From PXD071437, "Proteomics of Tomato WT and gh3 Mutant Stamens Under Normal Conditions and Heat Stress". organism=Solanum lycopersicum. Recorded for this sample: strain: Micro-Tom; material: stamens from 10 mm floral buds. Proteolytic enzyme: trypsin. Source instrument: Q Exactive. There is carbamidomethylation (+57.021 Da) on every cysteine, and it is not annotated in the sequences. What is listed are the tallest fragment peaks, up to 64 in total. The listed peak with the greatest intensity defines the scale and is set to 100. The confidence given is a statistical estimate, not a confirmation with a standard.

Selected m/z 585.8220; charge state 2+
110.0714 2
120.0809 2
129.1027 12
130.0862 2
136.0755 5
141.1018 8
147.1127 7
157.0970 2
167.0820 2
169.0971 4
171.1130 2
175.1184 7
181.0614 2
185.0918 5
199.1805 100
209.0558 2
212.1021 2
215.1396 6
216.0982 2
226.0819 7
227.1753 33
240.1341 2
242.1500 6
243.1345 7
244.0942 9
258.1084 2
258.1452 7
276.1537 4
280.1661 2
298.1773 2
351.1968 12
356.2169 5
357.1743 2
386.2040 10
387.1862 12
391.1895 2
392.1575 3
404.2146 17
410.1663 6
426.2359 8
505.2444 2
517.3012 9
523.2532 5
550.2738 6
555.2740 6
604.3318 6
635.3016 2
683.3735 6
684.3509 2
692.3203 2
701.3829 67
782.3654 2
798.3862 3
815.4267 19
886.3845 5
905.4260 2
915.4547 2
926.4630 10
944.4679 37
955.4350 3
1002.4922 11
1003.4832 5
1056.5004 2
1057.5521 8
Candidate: LIENPSIQEK
Match confidence: 99%
Monoisotopic mass: 1169.6292 Da
Error: +0.2 ppm
Backbone bonds with an ion: 9 of 9
From protein: Cytochrome P450 77 A20 (CYP77A20, A0A3Q7IPR0)
Measured neutral mass: 1169.629 Da
Residues whose order the peaks leave open: none
Peak labels: y(1) = 147.1127, y(2) = 276.1537, y(3) = 404.2146, y(4) = 517.3012, y(5) = 604.3318, y(6) = 701.3829, y(6)(2+) = 351.1968, y(7) = 815.4267, y(8) = 944.4679, y(9) = 1057.5521, b(2) = 227.1753, b(3) = 356.2169, y(1)-18 = 129.1027, y(1)-17 = 130.0862, y(2)-18 = 258.1452, y(3)-18 = 386.2040, y(3)-17 = 387.1862, y(6)-18 = 683.3735, y(6)-17 = 684.3509, y(8)-18 = 926.4630, a(2) = 199.1805, int PS-28 = 157.0970, int PS-18 = 167.0820, int PS = 185.0918, int NP = 212.1021, int IE-28 = 215.1396, int EN-28 = 216.0982, int EN-18 = 226.0819, int IQ = 242.1500, int IE = 243.1345, int EN = 244.0942, int QE = 258.1084, int PSI-18 = 280.1661, int PSI = 298.1773, int IEN = 357.1743, int PSIQ = 426.2359, int PSIQE = 555.2740